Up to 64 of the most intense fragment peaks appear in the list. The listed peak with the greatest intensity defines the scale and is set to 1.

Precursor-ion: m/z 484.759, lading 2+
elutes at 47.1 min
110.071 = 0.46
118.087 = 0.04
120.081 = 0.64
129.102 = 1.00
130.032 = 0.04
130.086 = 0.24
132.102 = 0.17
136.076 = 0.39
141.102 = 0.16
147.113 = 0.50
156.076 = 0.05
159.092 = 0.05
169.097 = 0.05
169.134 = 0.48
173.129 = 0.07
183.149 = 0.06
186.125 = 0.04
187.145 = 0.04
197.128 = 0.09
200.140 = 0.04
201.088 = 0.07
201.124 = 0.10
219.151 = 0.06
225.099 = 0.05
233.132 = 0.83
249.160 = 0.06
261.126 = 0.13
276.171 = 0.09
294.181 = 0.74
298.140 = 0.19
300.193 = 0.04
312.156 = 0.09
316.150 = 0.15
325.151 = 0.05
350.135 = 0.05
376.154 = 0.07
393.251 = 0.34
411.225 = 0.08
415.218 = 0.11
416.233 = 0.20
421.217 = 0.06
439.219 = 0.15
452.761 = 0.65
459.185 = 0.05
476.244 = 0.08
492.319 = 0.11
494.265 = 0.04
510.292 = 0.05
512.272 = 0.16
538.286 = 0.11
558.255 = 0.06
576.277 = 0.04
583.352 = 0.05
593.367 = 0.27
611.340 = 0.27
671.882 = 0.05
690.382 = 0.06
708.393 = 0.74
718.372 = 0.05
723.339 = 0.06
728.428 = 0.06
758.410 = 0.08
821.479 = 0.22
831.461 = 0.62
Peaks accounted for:
129.10: y1-H2O
233.13: a2
294.18: y2
708.39: y6
452.76: p-CH4SO++
120.08: immonium F
147.11: y1
393.25: y3
593.37: y5
611.34: b6-CH4SO
130.09: y1-NH3
821.48: y7
298.14: int DTV-H2O
512.27: b5-CH4SO
316.15: int DTV
261.13: b2
415.22: int DTVV
492.32: y4
201.12: int TV
276.17: y2-H2O
197.13: b2-CH4SO
312.16: b3-CH4SO
476.24: p-NH3++
758.41: b7-CH4SO
376.15: b3
173.13: int TV-CO
690.38: y6-H2O
558.26: b5-H2O
300.19: int TVV
Best match: M[Oxidation]LDTVVFK
Confidence in the match: high, 99%
Modified residues: oxidation on M1 | Chemical formula: C44H73N9O13S | Monoisotopic mass: 967.5049 Da | Bonds covered: 7 of 7 | Protein: 26S proteasome non-ATPase regulatory subunit 14 (PSMD14, O00487) | Location: 303-310 | Protein's organism: Homo sapiens | Order not fixed by the main ion series: none

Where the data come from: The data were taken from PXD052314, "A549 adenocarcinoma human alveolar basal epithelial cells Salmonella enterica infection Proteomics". Species in the dataset: Escherichia coli and Homo sapiens. Recorded for this sample: strain: A549; material: cells. Take into account that no protease digestion was applied to these peptides. For these measurements the instrument was Orbitrap Exploris 480 and fragmentation was done by HCD.